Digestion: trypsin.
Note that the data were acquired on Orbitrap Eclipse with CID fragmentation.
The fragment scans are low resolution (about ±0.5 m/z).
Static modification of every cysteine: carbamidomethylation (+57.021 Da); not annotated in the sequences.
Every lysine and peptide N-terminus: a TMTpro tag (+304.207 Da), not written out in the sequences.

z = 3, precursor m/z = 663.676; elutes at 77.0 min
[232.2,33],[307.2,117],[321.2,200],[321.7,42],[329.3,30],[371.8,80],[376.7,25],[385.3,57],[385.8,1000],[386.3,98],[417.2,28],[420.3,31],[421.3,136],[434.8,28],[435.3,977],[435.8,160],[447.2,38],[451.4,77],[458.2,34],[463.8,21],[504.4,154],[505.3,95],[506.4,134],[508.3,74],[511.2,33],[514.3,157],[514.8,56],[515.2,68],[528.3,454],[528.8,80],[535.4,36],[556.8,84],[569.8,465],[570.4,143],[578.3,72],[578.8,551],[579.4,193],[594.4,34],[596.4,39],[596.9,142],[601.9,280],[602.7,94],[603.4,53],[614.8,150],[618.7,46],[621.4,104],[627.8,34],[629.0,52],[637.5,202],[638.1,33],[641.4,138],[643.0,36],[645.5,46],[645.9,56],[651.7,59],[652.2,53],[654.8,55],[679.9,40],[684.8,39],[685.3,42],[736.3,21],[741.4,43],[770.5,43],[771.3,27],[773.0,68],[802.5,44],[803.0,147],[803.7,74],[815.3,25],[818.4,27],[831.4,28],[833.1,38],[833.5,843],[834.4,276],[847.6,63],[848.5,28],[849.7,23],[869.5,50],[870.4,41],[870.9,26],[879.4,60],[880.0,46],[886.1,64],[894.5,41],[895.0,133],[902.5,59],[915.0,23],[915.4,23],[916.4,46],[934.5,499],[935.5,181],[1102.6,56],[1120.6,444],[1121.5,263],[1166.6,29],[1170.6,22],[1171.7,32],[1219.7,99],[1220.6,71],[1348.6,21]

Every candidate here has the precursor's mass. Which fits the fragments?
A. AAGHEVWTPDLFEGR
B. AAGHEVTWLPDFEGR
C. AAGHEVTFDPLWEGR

A, AAGHEVWTPDLFEGR. Number of matched b and y ions: 26 for A, 20 for B and 15 for C.

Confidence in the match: very high, 99%
Peak assignments: [(232.2, "y2"), (321.2, "b4^2+"), (385.8, "b5^2+"), (435.3, "b6^2+"), (447.2, "b2"), (504.4, "b3"), (508.3, "y4"), (528.3, "b7^2+"), (569.8, "b8-H2O^2+"), (578.8, "b8^2+"), (603.4, "y5-H2O"), (621.4, "y5"), (641.4, "b4"), (736.3, "y6"), (770.5, "b5"), (771.3, "b5 isotope"), (833.5, "y7"), (834.4, "y7 isotope"), (869.5, "b6"), (879.4, "b13^2+"), (934.5, "y8"), (935.5, "y8 isotope"), (1120.6, "y9"), (1121.5, "y9 isotope"), (1219.7, "y10"), (1220.6, "y10 isotope"), (1348.6, "y11")]